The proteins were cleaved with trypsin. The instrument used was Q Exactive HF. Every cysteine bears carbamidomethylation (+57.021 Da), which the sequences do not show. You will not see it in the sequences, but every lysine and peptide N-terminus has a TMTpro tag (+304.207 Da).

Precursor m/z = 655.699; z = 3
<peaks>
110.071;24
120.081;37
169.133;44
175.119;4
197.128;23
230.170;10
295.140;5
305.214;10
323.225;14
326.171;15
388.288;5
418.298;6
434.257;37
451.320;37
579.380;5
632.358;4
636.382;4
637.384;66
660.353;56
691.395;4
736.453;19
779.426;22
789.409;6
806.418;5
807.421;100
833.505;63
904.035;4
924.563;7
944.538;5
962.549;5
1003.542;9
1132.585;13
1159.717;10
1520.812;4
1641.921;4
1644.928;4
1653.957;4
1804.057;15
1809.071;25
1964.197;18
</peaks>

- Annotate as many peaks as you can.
  y1 at 451.320; y3 at 637.384; y4 at 736.453; y5 at 833.505; y6 at 962.549; b1 at 434.257; b3 at 660.353; b4 at 807.421; b6 at 1003.542; b7 at 1132.585; y6-H2O at 944.538; b4-H2O at 789.409; a3 at 632.358; a4 at 779.426; int. PV-CO at 169.133; int. PV at 197.128; int. PVE at 326.171; imm. F at 120.081; tag ion at 305.214

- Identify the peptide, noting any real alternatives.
  EPEFPVEPVGEK
Confidence in the match: 0.99

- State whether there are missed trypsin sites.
  Count: 0.